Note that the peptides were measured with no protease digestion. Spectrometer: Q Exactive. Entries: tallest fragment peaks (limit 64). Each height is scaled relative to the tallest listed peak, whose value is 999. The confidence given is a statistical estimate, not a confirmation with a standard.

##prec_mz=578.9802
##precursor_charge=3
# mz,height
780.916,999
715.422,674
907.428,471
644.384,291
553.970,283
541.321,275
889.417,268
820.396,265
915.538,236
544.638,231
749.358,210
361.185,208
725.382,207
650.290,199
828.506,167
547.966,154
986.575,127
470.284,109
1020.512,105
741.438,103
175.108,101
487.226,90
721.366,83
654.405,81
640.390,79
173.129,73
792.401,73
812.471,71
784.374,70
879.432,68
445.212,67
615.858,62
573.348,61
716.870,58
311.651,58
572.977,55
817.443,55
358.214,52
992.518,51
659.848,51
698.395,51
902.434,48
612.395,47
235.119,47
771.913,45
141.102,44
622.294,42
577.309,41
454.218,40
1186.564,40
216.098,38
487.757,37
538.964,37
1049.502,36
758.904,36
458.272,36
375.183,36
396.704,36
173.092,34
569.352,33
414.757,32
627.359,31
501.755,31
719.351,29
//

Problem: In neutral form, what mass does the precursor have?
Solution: The neutral mass is 1733.919 Da, from (m/z − 1.00728) × 3.

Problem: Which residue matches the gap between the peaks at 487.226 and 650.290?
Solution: The gap comes to 163.064. The residue that fits is tyrosine (Y), residue mass 163.063.

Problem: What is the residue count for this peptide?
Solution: The peptide is 16 residues long.

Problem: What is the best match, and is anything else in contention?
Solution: TNDRYVASLAARNKVG (confident)

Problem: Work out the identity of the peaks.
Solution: y2 175.11, b2 216.10, y7 2+ 358.21, b6 2+ 375.18, y8 2+ 414.76, b8-H2O 2+ 445.21, b8 2+ 454.22, y9 2+ 458.27, int. ARNK 470.28, b4 487.23, b9-H2O 2+ 501.76, p-H2O 3+ 572.98, y5 573.35, a5 622.29, y6-NH3 627.36, y6 644.38, b5 650.29, b12 2+ 659.85, y7-NH3 698.40, y7 715.42, b13 2+ 716.87, a6 721.37, b6 749.36, b14-H2O 2+ 771.91, b14 2+ 780.92, a7 792.40, y15 2+ 817.44, b7 820.40, y8 828.51, a8 879.43, b8-H2O 889.42, b8 907.43, y9 915.54, y10 986.58, a9 992.52, b9 1020.51

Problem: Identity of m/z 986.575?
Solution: The signal at m/z 986.575 corresponds to y10, namely the last 10 residues (ASLAARNKVG), charge 1+.

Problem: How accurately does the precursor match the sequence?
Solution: m/z (calc) = 578.9797; error = +0.9 ppm.

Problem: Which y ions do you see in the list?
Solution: y2, y5, y6, y7, y8, y9, y10 and y15.